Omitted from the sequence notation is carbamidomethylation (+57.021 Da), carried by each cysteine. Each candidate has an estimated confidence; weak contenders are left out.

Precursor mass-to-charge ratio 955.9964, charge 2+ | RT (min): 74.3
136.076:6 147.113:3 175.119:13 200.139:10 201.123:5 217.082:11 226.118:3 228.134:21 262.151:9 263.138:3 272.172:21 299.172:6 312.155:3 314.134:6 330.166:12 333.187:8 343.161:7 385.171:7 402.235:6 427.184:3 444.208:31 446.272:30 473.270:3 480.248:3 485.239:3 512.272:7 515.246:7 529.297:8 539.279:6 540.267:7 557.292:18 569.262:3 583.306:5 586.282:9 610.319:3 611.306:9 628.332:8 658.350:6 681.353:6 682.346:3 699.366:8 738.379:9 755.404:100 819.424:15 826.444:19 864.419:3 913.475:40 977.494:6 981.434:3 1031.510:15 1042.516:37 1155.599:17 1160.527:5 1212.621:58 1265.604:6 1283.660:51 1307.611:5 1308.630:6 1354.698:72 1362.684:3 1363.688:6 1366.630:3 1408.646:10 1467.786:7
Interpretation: TDLNIAAGLESAPPDLASR
Assignment confidence: very strong, 99%
Mods: none; Precursor error: +1.9 ppm; Backbone bonds with an ion: 16 of 18; Source protein: Response regulator/GGDEF/GAF domain protein (MXAN_5053, Q1D2B5); Observed mass: 1909.978 Da
Peaks accounted for:
ion	m/z
y1	175.119
internal LN-CO	200.139
b2	217.082
internal LN	228.134
y2	262.151
internal NIA	299.172
b3-H2O	312.155
b3	330.166
y3	333.187
internal DLN	343.161
internal ESAP	385.171
b4-NH3	427.184
b4	444.208
y4	446.272
a5	529.297
b5-H2O	539.279
b5-NH3	540.267
b5	557.292
b6-H2O	610.319
b6-NH3	611.306
b6	628.332
y6	658.350
b7-H2O	681.353
b7-NH3	682.346
b7	699.366
b8-H2O	738.379
y7	755.404
y8	826.444
y9	913.475
y10	1042.516
y11	1155.599
y12	1212.621
y13	1283.660
y14	1354.698
y15	1467.786
Apparently also in the isolation window: GTGTSVTFEPDPEIFGEK (2+, m/z 955.96): y1 147.113, y4 480.248, y7 819.424, y9 1031.510, y11 1307.611

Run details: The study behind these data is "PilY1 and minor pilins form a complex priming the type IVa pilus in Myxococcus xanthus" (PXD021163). The sample comes from Myxococcus xanthus DK 1622. The sample: strain: DK1622 derivative. Cleaved with trypsin. For these measurements the instrument was Q Exactive.